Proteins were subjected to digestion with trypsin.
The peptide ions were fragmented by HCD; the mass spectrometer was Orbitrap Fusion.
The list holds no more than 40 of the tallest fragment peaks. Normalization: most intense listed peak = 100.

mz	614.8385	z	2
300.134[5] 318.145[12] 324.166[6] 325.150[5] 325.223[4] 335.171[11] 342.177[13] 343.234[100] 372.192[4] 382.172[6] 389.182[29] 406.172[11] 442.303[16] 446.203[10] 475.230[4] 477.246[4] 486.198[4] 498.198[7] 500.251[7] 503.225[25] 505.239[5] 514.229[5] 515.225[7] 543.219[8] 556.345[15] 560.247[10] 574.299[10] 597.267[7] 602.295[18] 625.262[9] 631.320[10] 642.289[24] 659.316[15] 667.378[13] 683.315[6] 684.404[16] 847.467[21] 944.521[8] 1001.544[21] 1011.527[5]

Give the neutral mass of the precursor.
A neutral mass of 1227.662 Da follows from (m/z − 1.00728) × 2.

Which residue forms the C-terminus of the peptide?
Lysine, written K.

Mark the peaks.
343.234 y3
442.303 y4
556.345 y5
684.404 y6
847.467 y7
944.521 y8
1001.544 y9
325.223 y3-H2O
667.378 y6-NH3
318.145 int GPY
342.177 int QNV
389.182 int PYQ
406.172 int YQN
446.203 int GPYQ
503.225 int PYQN
505.239 int YQNV
602.295 int PYQNV

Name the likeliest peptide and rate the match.
NIGPYQNVPVK [99%]

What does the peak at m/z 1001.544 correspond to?
m/z 1001.544 = y9; the last 9 residues (GPYQNVPVK), charge 1+.